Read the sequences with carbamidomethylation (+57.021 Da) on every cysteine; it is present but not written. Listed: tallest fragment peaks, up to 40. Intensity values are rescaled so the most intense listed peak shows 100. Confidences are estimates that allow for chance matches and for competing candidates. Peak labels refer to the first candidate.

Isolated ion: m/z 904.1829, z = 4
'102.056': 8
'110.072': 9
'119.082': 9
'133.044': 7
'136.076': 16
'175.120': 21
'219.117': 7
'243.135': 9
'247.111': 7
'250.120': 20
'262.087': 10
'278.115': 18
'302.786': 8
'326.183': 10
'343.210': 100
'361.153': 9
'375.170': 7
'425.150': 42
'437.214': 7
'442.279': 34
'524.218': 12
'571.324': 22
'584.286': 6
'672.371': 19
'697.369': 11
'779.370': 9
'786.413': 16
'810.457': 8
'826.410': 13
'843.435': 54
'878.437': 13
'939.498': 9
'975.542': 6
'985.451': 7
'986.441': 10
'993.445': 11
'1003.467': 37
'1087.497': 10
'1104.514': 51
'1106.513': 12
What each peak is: y1 at 175.120, y3 at 343.210, y4 at 442.279, y5 at 571.324, y6 at 672.371, y7 at 786.413, y8 at 843.435, y9 at 1003.467, y10 at 1104.514, b2 at 278.115, b3 at 425.150, b4 at 524.218, y3-NH3 at 326.183, y8-NH3 at 826.410, y9-H2O at 985.451, y9-NH3 at 986.441, y10-NH3 at 1087.497, b3-CH4SO at 361.153, a2 at 250.120, int M[Oxidation]V-CO at 219.117, int LE at 243.135, int M[Oxidation]V at 247.111, int TC at 262.087, int M[Oxidation]VQ at 375.170, int IHDA at 437.214, imm(E) at 102.056, imm(H) at 110.072, imm(C(cam)) at 133.044, imm(Y) at 136.076
Match: NYM[Oxidation]VQTEDQYIFIHDALLEAVTCGNTEVPAR, probability 90%
Modified residues: oxidation on M3; Matched intensity: 85%; Residues whose order the peaks leave open: N1-Y2, Q5-V21, P29-A30

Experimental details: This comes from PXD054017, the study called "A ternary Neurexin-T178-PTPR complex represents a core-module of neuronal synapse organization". Species in the dataset: Mus musculus and Rattus norvegicus. The protein sample was treated with trypsin for digestion. Fragmentation used: HCD.